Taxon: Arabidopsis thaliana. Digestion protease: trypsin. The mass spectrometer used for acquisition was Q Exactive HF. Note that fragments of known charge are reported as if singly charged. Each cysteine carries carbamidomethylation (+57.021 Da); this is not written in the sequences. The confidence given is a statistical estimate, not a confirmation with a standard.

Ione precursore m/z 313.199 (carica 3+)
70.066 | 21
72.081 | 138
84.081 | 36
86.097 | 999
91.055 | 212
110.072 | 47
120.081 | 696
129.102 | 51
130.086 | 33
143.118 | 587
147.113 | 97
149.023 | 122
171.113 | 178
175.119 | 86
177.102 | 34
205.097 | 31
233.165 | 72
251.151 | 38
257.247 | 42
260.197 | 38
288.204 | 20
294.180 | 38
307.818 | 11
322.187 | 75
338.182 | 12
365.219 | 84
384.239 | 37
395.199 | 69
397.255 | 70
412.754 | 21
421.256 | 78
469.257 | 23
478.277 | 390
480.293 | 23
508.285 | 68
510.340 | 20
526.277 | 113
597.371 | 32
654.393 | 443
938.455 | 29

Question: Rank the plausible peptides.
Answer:
1. LGLGSIHLK, 99%

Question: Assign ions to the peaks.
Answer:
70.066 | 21 ?
72.081 | 138 ?
84.081 | 36 Imm-K-NH3
86.097 | 999 Imm-L/I
91.055 | 212 ?
110.072 | 47 Imm-H
120.081 | 696 ?
129.102 | 51 y1-H2O
130.086 | 33 y1-NH3
143.118 | 587 a2
147.113 | 97 y1
149.023 | 122 ?
171.113 | 178 b2
175.119 | 86 ?
177.102 | 34 ?
205.097 | 31 ?
233.165 | 72 ?
251.151 | 38 int IH
257.247 | 42 ?
260.197 | 38 y2
288.204 | 20 ?
294.180 | 38 ?
307.818 | 11 ?
322.187 | 75 ?
338.182 | 12 int SIH
365.219 | 84 ?
384.239 | 37 y7++
395.199 | 69 ?
397.255 | 70 y3
412.754 | 21 y8++
421.256 | 78 ?
469.257 | 23 ?
478.277 | 390 ?
480.293 | 23 ?
508.285 | 68 ?
510.340 | 20 y4
526.277 | 113 ?
597.371 | 32 y5
654.393 | 443 y6
938.455 | 29 ?